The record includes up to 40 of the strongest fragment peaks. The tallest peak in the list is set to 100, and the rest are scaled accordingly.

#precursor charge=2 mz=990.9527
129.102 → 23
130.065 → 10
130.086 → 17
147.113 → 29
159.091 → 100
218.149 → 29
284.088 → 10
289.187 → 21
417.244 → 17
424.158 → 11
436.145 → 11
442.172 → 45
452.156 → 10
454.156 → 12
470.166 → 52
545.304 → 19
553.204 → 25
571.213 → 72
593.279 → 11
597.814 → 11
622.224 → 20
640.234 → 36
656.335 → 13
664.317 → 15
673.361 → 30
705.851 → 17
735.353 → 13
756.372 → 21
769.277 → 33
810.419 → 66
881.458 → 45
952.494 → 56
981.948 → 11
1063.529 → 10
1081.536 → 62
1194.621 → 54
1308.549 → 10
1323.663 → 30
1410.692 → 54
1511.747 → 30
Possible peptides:
* EN(-nh3)GWTSELEAAHQQGAAAK (moderate, 70%)
Annotated peaks: imm(W) = 159.091, b5 = 571.213, y8 = 810.419, y11 = 1081.536, y10 = 952.494, y12 = 1194.621, y14 = 1410.692, b4 = 470.166, y9 = 881.458, a4 = 442.172, b6-H2O = 640.234, b7-H2O = 769.277, y15 = 1511.747, y13 = 1323.663, y7 = 673.361, y1 = 147.113, y2 = 218.149, b5-H2O = 553.204, y1-H2O = 129.102, y3 = 289.187, y15++ = 756.372, y6 = 545.304, y14++ = 705.851, y5 = 417.244, y1-NH3 = 130.086, y7-NH3 = 656.335, y12++ = 597.814, precursor-H2O++ = 981.948, b12 = 1308.549, b4-H2O = 452.156, y11-H2O = 1063.529, b3 = 284.088

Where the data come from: Sample species: Marchantia polymorpha. Proteolysis was carried out with trypsin. Data were collected with HCD fragmentation on Orbitrap Exploris 480.